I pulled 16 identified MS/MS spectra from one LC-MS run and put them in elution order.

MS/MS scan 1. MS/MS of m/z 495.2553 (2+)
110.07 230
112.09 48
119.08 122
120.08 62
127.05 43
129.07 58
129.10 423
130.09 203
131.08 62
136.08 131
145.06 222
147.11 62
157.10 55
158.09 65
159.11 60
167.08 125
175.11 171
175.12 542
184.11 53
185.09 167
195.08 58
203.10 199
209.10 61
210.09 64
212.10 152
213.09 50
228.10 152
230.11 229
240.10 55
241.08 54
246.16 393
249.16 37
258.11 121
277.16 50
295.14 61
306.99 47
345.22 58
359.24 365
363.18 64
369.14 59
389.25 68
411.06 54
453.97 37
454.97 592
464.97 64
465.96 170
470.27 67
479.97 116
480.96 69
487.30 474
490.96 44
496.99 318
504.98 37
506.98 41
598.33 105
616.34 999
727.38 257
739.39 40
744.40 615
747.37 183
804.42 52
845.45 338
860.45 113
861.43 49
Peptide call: [+43.0058]-TTQEQLAR
Probability: 0.99
Calculated monoisotopic mass: 988.4938 Da; Precursor error: +2.3 ppm; Measured neutral mass: 988.496 Da
Annotated peaks: 175.12 (y1), 246.16 (y2), 359.24 (y3), 487.30 (y4), 616.34 (y5), 744.40 (y6), 845.45 (y7), 145.06 (b1), 158.09 (y1-NH3), 470.27 (y4-NH3), 598.33 (y5-H2O), 727.38 (y6-NH3), 228.10 (b2-H2O), 212.10 (int TQ-H2O), 230.11 (int TQ), 240.10 (int QE-H2O), 258.11 (int QE), 112.09 (immonium R-NH3)

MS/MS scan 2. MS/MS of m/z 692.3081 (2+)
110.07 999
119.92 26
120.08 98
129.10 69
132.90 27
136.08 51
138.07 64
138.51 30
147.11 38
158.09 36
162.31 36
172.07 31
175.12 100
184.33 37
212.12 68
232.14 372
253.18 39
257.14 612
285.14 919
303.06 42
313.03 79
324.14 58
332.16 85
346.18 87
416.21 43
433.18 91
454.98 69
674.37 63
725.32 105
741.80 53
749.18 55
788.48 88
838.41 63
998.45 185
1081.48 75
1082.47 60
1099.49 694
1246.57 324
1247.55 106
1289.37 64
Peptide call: HFTC[+57.0215]LTYNN[+0.9840]GR
Probability: 0.90
Alternative assignments: HFTC[+57.0215]LTYN[+0.9840]NGR (0.10)
The site of the modification is ambiguous.
Calculated monoisotopic mass: 1382.6037 Da; Precursor error: -1.5 ppm; Measured neutral mass: 1382.602 Da
Annotated peaks under the best match: 175.12 (y1), 232.14 (y2), 725.32 (y6), 838.41 (y7), 998.45 (y8), 1099.49 (y9), 1246.57 (y10), 285.14 (b2), 158.09 (y1-NH3), 1081.48 (y9-H2O), 1082.47 (y9-NH3), 257.14 (a2), 110.07 (immonium H), 120.08 (immonium F), 136.08 (immonium Y)

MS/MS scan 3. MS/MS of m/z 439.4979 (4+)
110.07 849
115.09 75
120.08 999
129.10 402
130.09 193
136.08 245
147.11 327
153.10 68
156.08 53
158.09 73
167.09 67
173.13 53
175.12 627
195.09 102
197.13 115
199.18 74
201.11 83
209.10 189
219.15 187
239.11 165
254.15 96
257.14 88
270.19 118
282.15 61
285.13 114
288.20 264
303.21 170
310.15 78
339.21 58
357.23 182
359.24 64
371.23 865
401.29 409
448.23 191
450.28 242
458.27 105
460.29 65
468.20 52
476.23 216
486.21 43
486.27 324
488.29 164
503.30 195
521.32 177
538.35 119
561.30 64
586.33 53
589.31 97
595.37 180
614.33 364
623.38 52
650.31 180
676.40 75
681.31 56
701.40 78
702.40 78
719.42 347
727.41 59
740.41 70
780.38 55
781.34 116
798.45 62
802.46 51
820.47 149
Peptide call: RLSEQLAHTPTAFKR
Probability: 0.99
Calculated monoisotopic mass: 1753.9588 Da; Precursor error: +2.1 ppm; Measured neutral mass: 1753.962 Da
Annotated peaks: 175.12 (y1), 303.21 (y2), 450.28 (y3), 521.32 (y4), 719.42 (y6), 820.47 (y7), 270.19 (b2), 357.23 (b3), 486.27 (b4), 614.33 (b5), 727.41 (b6), 798.45 (b7), 158.09 (y1-NH3), 701.40 (y6-H2O), 702.40 (y6-NH3), 802.46 (y7-H2O), 339.21 (b3-H2O), 458.27 (a4), 586.33 (a5), 209.10 (int AH), 239.11 (int HT), 310.15 (int AHT), 110.07 (immonium H), 120.08 (immonium F)

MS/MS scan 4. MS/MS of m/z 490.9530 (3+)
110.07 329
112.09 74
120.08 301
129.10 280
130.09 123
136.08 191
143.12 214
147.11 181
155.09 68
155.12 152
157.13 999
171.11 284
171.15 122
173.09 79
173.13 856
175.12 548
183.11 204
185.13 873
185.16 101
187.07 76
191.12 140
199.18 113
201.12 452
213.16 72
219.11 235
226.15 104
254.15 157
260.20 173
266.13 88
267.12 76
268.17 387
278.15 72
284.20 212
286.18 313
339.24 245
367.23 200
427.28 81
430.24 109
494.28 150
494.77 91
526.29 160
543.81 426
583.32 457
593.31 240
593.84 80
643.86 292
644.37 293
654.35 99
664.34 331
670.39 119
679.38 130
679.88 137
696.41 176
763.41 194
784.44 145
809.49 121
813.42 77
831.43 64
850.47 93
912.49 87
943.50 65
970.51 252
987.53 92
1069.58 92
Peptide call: LATVVGENGSVLRR
Probability: 0.90
Calculated monoisotopic mass: 1469.8314 Da; Precursor error: +3.9 ppm; Measured neutral mass: 1469.837 Da
Annotated peaks: 175.12 (y1), 987.53 (y9), 543.81 (y10++), 643.86 (y12++), 679.38 (y13++), 185.13 (b2), 286.18 (b3), 427.28 (y3-NH3), 670.39 (y6-NH3), 784.44 (y7-NH3), 970.51 (y9-NH3), 1069.58 (y10-NH3), 268.17 (b3-H2O), 367.23 (b4-H2O), 157.13 (a2), 112.09 (immonium R-NH3), 644.37 (y12++ M+1), 679.88 (y13++ M+1)
Further peaks fit a co-eluting peptide: FAVAYSPAR [z=2] - 219.11 (b2), 430.24 (y4), 593.31 (y5), 664.34 (y6), 763.41 (y7)

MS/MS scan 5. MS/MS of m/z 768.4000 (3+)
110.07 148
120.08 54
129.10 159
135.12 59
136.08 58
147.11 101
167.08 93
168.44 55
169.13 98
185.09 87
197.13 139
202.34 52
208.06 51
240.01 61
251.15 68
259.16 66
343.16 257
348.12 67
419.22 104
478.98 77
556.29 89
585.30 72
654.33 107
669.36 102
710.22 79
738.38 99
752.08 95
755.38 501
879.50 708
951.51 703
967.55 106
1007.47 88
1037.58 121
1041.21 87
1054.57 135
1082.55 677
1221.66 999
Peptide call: RTPGNQTPVMPSASPILHSQGK
Probability: 0.90
Calculated monoisotopic mass: 2302.1852 Da; Precursor error: -3.0 ppm; Measured neutral mass: 2302.178 Da
Annotated peaks: 147.11 (y1), 419.22 (y4), 556.29 (y5), 669.36 (y6), 879.50 (y8), 1037.58 (y10), 1221.66 (y12), 654.33 (b6), 755.38 (b7), 951.51 (b9), 1082.55 (b10), 129.10 (y1-H2O), 167.08 (int PS-H2O), 169.13 (int PV-CO), 185.09 (int PS), 197.13 (int PV), 251.15 (int LH), 343.16 (int PSAS), 110.07 (immonium H)

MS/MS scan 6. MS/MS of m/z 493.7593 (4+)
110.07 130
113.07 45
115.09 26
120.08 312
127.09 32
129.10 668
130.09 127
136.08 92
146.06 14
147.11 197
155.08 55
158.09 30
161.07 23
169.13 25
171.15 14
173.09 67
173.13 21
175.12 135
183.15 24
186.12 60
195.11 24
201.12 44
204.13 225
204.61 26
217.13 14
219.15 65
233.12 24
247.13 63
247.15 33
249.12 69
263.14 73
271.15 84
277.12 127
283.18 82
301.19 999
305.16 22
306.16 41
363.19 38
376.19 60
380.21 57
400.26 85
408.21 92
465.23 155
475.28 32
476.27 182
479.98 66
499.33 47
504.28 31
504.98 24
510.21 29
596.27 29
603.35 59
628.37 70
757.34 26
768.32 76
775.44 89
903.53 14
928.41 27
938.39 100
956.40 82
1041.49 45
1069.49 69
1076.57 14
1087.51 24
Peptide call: RNHGMGDTSIKFEVVPGK
Probability: 0.99
Calculated monoisotopic mass: 1970.9996 Da; Precursor error: +4.3 ppm; Measured neutral mass: 1971.008 Da
Annotated peaks: 147.11 (y1), 204.13 (y2), 301.19 (y3), 400.26 (y4), 499.33 (y5), 628.37 (y6), 775.44 (y7), 903.53 (y8), 271.15 (b2), 408.21 (b3), 204.61 (b3++), 465.23 (b4), 233.12 (b4++), 596.27 (b5), 768.32 (b7), 956.40 (b9), 1069.49 (b10), 129.10 (y1-H2O), 130.09 (y1-NH3), 186.12 (y2-H2O), 283.18 (y3-H2O), 938.39 (b9-H2O), 380.21 (a3), 928.41 (a9), 1041.49 (a10), 127.09 (int PG-CO), 155.08 (int PG), 173.13 (int SI-CO), 201.12 (int SI), 249.12 (int FE-CO), 277.12 (int FE), 376.19 (int FEV), 504.28 (int KFEV), 110.07 (immonium H), 120.08 (immonium F)

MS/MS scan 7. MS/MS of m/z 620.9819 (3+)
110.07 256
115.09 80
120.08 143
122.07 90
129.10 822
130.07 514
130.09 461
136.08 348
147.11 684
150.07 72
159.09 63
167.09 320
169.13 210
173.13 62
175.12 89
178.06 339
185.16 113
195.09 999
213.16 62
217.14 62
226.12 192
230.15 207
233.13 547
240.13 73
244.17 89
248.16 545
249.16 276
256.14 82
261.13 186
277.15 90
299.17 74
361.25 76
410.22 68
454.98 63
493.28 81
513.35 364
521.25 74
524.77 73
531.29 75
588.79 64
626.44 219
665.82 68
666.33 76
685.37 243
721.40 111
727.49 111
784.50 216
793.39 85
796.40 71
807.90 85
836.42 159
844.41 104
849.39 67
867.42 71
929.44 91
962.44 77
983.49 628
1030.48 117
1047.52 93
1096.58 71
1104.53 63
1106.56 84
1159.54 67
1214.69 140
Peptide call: YLLRRDDDEPGPWTK
Probability: 0.99
Calculated monoisotopic mass: 1859.9166 Da; Precursor error: +3.9 ppm; Measured neutral mass: 1859.924 Da
Annotated peaks: 147.11 (y1), 248.16 (y2), 531.29 (y4), 685.37 (y6), 929.44 (y8), 277.15 (b2), 1047.52 (b8), 588.79 (b9++), 665.82 (b11++), 129.10 (y1-H2O), 130.09 (y1-NH3), 230.15 (y2-H2O), 796.40 (y7-H2O), 1159.54 (b9-NH3), 849.39 (b14-NH3++), 249.16 (a2), 136.08 (immonium Y), 159.09 (immonium W), 666.33 (b11++ M+1)
Further peaks fit a co-eluting peptide: GHPQADENLGHLGGASGTGTLLRPK [z=4] - 195.09 (b2), 244.17 (y2), 513.35 (y4), 626.44 (y5), 727.49 (y6), 784.50 (y7), 962.44 (b9), 1214.69 (y13)

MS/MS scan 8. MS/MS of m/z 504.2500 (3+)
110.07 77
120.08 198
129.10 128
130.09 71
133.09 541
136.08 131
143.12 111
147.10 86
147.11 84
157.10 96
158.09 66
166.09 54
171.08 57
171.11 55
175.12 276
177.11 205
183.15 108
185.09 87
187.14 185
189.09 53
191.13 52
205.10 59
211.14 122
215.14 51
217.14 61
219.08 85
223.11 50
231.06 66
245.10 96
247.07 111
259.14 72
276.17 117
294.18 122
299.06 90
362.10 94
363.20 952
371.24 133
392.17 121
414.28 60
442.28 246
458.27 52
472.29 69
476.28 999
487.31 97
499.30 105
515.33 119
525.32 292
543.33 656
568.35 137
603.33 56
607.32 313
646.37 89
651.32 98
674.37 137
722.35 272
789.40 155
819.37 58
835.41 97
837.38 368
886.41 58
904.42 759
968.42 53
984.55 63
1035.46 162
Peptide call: RITATMDDMLSTR
Probability: 0.99
Calculated monoisotopic mass: 1509.7279 Da; Precursor error: +0.1 ppm; Measured neutral mass: 1509.728 Da
Annotated peaks: 175.12 (y1), 276.17 (y2), 363.20 (y3), 476.28 (y4), 607.32 (y5), 722.35 (y6), 837.38 (y7), 968.42 (y8), 442.28 (b4), 543.33 (b5), 674.37 (b6), 789.40 (b7), 904.42 (b8), 1035.46 (b9), 158.09 (y1-NH3), 259.14 (y2-NH3), 458.27 (y4-H2O), 819.37 (y7-H2O), 525.32 (b5-H2O), 886.41 (b8-H2O), 414.28 (a4), 515.33 (a5), 646.37 (a6), 171.08 (int ST-H2O), 187.14 (int IT-CO), 189.09 (int ST), 215.14 (int IT), 219.08 (int MD-CO), 231.06 (int DD), 247.07 (int MD), 362.10 (int MDD)

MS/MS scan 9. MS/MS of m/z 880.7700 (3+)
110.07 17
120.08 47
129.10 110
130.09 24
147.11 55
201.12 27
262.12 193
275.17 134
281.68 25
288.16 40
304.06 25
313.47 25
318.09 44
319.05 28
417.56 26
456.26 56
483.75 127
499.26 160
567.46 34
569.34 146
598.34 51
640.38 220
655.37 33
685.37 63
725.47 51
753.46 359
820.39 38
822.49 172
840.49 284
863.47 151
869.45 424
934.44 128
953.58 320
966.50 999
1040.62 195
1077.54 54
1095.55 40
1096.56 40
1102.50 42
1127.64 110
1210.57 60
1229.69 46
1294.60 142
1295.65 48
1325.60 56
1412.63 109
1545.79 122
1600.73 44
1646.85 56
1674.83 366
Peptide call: RVAELALSLSSTSDDEPPSSVSHGAK
Probability: 0.90
Calculated monoisotopic mass: 2639.3039 Da; Precursor error: -5.9 ppm; Measured neutral mass: 2639.288 Da
Annotated peaks: 147.11 (y1), 275.17 (y3), 499.26 (y5), 598.34 (y6), 685.37 (y7), 869.45 (y9), 966.50 (y10), 483.75 (y10++), 1095.55 (y11), 1210.57 (y12), 1325.60 (y13), 1412.63 (y14), 1600.73 (y16), 456.26 (b4), 569.34 (b5), 640.38 (b6), 753.46 (b7), 840.49 (b8), 953.58 (b9), 1040.62 (b10), 1127.64 (b11), 1545.79 (b15), 1674.83 (b16), 129.10 (y1-H2O), 130.09 (y1-NH3), 201.12 (y2-NH3), 1077.54 (y11-H2O), 822.49 (b8-H2O), 725.47 (a7), 288.16 (int SLS), 318.09 (int SDD), 110.07 (immonium H), 1096.56 (y11 M+1)

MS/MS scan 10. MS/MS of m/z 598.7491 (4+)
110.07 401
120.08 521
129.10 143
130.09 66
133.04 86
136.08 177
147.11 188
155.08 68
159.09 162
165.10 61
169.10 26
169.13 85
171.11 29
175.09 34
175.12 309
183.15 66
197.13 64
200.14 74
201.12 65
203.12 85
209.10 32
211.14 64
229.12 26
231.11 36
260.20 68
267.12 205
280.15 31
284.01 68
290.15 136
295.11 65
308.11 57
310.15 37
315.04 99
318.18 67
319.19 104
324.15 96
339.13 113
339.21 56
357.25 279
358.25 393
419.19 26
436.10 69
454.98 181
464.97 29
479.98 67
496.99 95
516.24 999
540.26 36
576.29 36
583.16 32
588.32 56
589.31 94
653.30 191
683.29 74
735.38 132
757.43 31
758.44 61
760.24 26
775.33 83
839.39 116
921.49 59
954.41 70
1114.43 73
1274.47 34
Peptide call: M[+15.9949]FTAHNGPVFC[+57.0215]C[+57.0215]DWHPEDR
Probability: 0.99
Calculated monoisotopic mass: 2390.9619 Da; Precursor error: +2.2 ppm; Measured neutral mass: 2390.967 Da
Annotated peaks: 175.12 (y1), 290.15 (y2), 419.19 (y3), 516.24 (y4), 653.30 (y5), 839.39 (y6), 954.41 (y7), 1114.43 (y8), 1274.47 (y9), 295.11 (b2), 775.33 (b7), 231.11 (b2-CH4SO), 540.26 (b5-CH4SO), 267.12 (a2), 155.08 (int GP), 169.13 (int PV-CO), 197.13 (int PV), 209.10 (int AH), 308.11 (int FC[+57.0215]), 310.15 (int TAH), 324.15 (int WH), 436.10 (int C[+57.0215]C[+57.0215]D), 583.16 (int FC[+57.0215]C[+57.0215]D), 110.07 (immonium H), 120.08 (immonium F), 133.04 (immonium C(cam)), 159.09 (immonium W)

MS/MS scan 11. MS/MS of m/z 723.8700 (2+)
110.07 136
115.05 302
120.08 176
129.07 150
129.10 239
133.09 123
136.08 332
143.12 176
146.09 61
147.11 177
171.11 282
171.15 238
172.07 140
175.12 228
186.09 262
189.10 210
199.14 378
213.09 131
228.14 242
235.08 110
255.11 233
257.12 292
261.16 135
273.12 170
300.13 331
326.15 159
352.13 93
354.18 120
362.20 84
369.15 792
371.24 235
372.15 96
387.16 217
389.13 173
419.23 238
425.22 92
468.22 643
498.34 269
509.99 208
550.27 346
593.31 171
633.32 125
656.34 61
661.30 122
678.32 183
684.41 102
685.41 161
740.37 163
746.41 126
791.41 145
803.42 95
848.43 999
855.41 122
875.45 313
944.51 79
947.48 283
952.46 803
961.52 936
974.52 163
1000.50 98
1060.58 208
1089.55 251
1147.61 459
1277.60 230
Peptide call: [+43.0058]-AGQSVIGLQMGTNK
Probability: 0.90
Calculated monoisotopic mass: 1445.7297 Da; Precursor error: -2.9 ppm; Measured neutral mass: 1445.725 Da
Annotated peaks: 147.11 (y1), 261.16 (y2), 362.20 (y3), 419.23 (y4), 550.27 (y5), 678.32 (y6), 791.41 (y7), 848.43 (y8), 961.52 (y9), 1060.58 (y10), 1147.61 (y11), 115.05 (b1), 172.07 (b2), 300.13 (b3), 387.16 (b4), 656.34 (b7), 129.10 (y1-H2O), 661.30 (y6-NH3), 369.15 (b4-H2O), 468.22 (b5-H2O), 143.12 (int IG-CO), 171.11 (int IG), 186.09 (int GQ), 255.11 (int GQS-H2O), 273.12 (int GQS)

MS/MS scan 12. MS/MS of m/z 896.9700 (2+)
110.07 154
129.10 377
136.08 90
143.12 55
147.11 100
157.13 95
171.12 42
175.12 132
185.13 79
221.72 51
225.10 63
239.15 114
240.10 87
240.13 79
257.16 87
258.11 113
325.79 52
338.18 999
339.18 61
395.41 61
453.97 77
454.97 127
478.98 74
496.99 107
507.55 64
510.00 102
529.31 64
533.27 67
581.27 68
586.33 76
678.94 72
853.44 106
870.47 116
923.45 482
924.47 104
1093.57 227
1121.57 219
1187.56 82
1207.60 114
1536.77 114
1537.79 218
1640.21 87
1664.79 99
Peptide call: KQSELNGIAASLGADYR
Probability: 0.90
Calculated monoisotopic mass: 1791.9115 Da; Precursor error: +7.8 ppm; Measured neutral mass: 1791.925 Da
Annotated peaks: 175.12 (y1), 338.18 (y2), 581.27 (y5), 923.45 (y9), 1093.57 (y11), 1207.60 (y12), 1536.77 (y15), 257.16 (b2), 870.47 (b8), 239.15 (b2-H2O), 240.13 (b2-NH3), 853.44 (b8-NH3), 924.47 (b9-NH3), 157.13 (int IA-CO), 185.13 (int IA), 136.08 (immonium Y)

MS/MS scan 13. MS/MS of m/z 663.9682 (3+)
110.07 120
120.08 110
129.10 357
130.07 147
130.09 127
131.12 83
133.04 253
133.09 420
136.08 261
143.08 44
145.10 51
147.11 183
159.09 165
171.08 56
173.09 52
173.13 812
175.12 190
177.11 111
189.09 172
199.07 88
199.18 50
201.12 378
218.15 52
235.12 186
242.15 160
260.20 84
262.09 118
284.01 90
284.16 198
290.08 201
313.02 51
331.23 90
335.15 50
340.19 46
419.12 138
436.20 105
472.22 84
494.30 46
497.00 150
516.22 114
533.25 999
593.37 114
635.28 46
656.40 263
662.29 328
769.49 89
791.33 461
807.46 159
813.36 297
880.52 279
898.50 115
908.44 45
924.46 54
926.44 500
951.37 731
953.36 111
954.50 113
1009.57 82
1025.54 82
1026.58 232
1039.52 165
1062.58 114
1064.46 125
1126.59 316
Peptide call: KYYDGWLIC[+57.0215]EEPTC[+57.0215]R
Probability: 0.99
Calculated monoisotopic mass: 1988.8761 Da; Precursor error: +3.4 ppm; Measured neutral mass: 1988.883 Da
Annotated peaks: 175.12 (y1), 335.15 (y2), 436.20 (y3), 533.25 (y4), 662.29 (y5), 791.33 (y6), 951.37 (y7), 1064.46 (y8), 813.36 (b6), 926.44 (b7), 1039.52 (b8), 516.22 (y4-NH3), 419.12 (int C[+57.0215]EE), 472.22 (int DGWL), 133.04 (immonium C(cam)), 136.08 (immonium Y), 159.09 (immonium W)

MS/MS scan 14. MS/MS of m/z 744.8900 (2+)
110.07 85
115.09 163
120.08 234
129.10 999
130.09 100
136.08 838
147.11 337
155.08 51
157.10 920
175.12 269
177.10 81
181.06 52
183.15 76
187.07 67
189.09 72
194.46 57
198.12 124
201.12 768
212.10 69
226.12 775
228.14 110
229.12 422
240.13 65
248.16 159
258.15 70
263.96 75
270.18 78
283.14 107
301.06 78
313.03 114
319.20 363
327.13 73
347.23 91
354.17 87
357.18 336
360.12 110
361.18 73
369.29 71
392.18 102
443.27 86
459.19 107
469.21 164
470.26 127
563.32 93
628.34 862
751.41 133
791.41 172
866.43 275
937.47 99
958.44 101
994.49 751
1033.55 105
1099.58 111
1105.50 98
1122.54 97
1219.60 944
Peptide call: [+43.0058]-IIPQGADSTMLATK
Probability: 0.99
Calculated monoisotopic mass: 1487.7654 Da; Precursor error: +0.0 ppm; Measured neutral mass: 1487.765 Da
Annotated peaks: 147.11 (y1), 248.16 (y2), 319.20 (y3), 563.32 (y5), 751.41 (y7), 866.43 (y8), 937.47 (y9), 994.49 (y10), 1122.54 (y11), 1219.60 (y12), 157.10 (b1), 270.18 (b2), 130.09 (y1-NH3), 129.10 (a1), 187.07 (int AD), 189.09 (int ST), 198.12 (int PQ-CO), 226.12 (int PQ), 283.14 (int PQG), 354.17 (int PQGA), 469.21 (int PQGAD)

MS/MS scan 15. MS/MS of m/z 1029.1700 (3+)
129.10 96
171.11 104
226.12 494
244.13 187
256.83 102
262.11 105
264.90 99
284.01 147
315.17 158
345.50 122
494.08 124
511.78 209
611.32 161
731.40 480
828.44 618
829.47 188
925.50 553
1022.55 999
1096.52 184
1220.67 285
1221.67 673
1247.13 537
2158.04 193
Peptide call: GSVADYGNLMENQDLLGSPTPPPPPPHQR with an M+1 precursor
Probability: 0.85
Calculated monoisotopic mass: 3083.4771 Da; Measured neutral mass: 3084.488 Da (M+1 peak)
Annotated peaks: 731.40 (y6), 828.44 (y7), 925.50 (y8), 1022.55 (y9), 511.78 (y9++), 1220.67 (y11), 244.13 (b3), 315.17 (b4), 226.12 (b3-H2O), 171.11 (int VA), 1221.67 (y11 M+1)

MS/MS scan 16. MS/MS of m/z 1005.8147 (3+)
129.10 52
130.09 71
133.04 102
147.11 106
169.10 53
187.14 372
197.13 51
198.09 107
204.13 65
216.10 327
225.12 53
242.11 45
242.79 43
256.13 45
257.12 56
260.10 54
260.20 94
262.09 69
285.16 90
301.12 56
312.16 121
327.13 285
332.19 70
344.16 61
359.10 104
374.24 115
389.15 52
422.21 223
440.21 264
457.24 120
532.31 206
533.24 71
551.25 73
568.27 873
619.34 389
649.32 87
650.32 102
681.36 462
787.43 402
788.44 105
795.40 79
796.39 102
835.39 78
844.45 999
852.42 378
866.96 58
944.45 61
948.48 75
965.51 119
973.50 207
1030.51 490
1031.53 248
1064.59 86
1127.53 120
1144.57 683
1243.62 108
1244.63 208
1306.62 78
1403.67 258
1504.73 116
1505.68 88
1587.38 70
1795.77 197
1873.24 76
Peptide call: [-17.0265]-QLSQQLNGLVC[+57.0215]ESATC[+57.0215]VNGEGPASSANLK
Probability: 0.99
Calculated monoisotopic mass: 3014.4073 Da; Precursor error: +4.9 ppm; Measured neutral mass: 3014.422 Da
Annotated peaks: 147.11 (y1), 260.20 (y2), 374.24 (y3), 532.31 (y5), 619.34 (y6), 787.43 (y8), 844.45 (y9), 973.50 (y10), 1030.51 (y11), 1144.57 (y12), 1243.62 (y13), 1403.67 (y14), 1504.73 (y15), 225.12 (b2), 312.16 (b3), 440.21 (b4), 568.27 (b5), 681.36 (b6), 795.40 (b7), 852.42 (b8), 965.51 (b9), 1064.59 (b10), 129.10 (y1-H2O), 130.09 (y1-NH3), 1127.53 (y12-NH3), 422.21 (b4-H2O), 551.25 (b5-NH3), 835.39 (b8-NH3), 948.48 (b9-NH3), 197.13 (a2), 169.10 (int PA), 198.09 (int SQ-H2O), 216.10 (int SQ), 256.13 (int PAS), 257.12 (int QQ), 262.09 (int TC[+57.0215]), 285.16 (int LNG), 301.12 (int NGE), 344.16 (int SQQ), 389.15 (int VC[+57.0215]E), 457.24 (int LSQQ), 133.04 (immonium C(cam))

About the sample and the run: The sample derives from Homo sapiens. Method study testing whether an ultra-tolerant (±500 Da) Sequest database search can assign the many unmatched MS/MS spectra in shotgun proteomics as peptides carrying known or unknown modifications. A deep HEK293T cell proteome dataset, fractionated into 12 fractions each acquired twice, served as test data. Conditions of this sample: strain: HEK293T; material: cells; method: Q Exactive, data-dependent MS/MS. Cleavage enzyme: trypsin. Method used for fragmentation: HCD.